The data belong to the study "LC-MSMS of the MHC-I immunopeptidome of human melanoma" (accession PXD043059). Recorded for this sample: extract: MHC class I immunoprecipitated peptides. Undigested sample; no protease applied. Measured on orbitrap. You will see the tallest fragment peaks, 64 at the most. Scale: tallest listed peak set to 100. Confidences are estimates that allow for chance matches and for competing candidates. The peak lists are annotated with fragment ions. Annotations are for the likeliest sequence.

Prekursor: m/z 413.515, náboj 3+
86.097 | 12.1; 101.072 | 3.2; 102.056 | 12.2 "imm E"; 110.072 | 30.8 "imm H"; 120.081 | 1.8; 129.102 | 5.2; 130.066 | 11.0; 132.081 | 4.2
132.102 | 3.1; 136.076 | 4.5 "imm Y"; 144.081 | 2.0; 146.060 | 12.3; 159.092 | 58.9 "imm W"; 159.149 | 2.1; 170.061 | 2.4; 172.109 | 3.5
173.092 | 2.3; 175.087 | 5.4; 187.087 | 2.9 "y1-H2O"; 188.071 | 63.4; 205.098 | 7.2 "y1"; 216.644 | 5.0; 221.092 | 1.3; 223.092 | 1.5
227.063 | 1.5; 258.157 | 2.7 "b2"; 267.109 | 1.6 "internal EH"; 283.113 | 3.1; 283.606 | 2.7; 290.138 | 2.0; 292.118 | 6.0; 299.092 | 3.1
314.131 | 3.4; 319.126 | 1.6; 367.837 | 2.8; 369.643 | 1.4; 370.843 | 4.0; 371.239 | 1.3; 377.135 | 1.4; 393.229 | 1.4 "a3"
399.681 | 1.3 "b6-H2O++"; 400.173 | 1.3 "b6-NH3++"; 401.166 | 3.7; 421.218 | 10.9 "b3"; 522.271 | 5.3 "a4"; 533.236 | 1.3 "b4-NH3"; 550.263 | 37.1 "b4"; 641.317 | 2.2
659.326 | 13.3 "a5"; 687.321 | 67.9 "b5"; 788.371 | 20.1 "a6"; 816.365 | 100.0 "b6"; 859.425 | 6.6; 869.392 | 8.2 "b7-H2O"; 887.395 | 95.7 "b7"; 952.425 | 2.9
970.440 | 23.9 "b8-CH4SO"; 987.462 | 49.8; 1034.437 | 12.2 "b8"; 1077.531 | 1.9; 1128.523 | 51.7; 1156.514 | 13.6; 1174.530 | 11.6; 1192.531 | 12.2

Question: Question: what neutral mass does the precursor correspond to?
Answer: Neutral mass: 1237.523 Da; formula: (m/z − 1.00728) × 3.

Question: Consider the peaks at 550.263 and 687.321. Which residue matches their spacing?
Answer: Between the peaks lies a gap of 137.058, matching histidine (H), for which the residue mass is 137.059.

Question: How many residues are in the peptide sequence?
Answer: Number of residues: 9.

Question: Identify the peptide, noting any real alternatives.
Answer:
#1 RTYEHEAM[+15.9949]W: 99%

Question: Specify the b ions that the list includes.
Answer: b2, b3, b4, b5, b6, b7 and b8.